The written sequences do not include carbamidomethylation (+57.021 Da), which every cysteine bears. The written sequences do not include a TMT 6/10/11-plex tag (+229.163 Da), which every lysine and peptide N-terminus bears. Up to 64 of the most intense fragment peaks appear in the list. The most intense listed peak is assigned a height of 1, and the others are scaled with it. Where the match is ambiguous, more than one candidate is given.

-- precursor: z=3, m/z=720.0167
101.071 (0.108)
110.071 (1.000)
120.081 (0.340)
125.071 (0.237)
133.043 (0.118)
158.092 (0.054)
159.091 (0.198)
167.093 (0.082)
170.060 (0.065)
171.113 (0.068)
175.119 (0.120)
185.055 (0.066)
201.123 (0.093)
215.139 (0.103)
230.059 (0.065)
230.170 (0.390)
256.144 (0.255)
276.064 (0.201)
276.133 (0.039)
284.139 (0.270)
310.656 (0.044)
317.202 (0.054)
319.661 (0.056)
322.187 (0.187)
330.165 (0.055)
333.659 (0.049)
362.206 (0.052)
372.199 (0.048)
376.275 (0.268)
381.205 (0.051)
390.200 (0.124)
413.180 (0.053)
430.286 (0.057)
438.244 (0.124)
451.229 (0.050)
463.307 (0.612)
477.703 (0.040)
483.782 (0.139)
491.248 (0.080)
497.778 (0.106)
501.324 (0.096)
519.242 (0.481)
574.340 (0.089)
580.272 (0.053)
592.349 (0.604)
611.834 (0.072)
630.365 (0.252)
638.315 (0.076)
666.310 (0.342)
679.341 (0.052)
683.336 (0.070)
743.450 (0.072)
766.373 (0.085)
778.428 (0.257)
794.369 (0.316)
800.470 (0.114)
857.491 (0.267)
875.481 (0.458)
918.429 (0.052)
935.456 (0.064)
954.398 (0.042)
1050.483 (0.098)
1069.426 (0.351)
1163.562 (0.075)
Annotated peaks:
376.275 → y(1) +K
463.307 → y(2) +S
592.349 → y(3) +E
778.428 → y(4) +W
875.481 → y(5) +P
438.244 → y(5)(2+)
390.200 → b(1) +C
519.242 → b(2) +E
666.310 → b(3) +F
794.369 → b(4) +Q
954.398 → b(5) +C
1069.426 → b(6) +D
574.340 → y(3)-H2O
381.205 → y(4)-NH3(2+)
362.206 → a(1)
491.248 → a(2)
638.315 → a(3)
766.373 → a(4)
215.139 → internal IT
256.144 → internal PW-CO
276.064 → internal CD
276.133 → internal FQ
284.139 → internal PW
330.165 → internal DIT
413.180 → internal PWE
101.071 → imm Q
120.081 → imm F
133.043 → imm C(cam)
159.091 → imm W
230.170 → cleaved tag
What it could be:
  CEFQCDITPWESK [near certain, 99%]
Modified residues: only the fixed ones | Molecular formula: C89[13C]8H146N20[15N]2O29S2 | Precursor error: +0.3 ppm | Explained intensity: 62% | Bonds covered: 11 of 12 | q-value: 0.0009 | Organism: Homo sapiens
Further peaks fit a co-eluting peptide: SLAELGGHLDQQVEEFR [z=3] - y(1) 175.119, y(2) 322.187, b(2) 430.286, y(3) 451.229, b(3) 501.324, y(4) 580.272, b(4) 630.365, y(5) 679.341, b(5) 743.450, b(6) 800.470, b(7) 857.491, y(7) 935.456, y(8) 1050.483, y(9) 1163.562

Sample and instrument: Species: Homo sapiens. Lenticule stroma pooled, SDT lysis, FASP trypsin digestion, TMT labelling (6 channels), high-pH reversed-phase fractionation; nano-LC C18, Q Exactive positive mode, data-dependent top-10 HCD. Recorded for this sample: run type: fraction series; material: corneal stroma tissue (surgical lenticule); clinical group: myopia; tmt channels: low myopia (3 pools) and high myopia (3 pools); fraction: fraction 5. The enzyme used for digestion was trypsin. Instrument and fragmentation method: Q Exactive, HCD.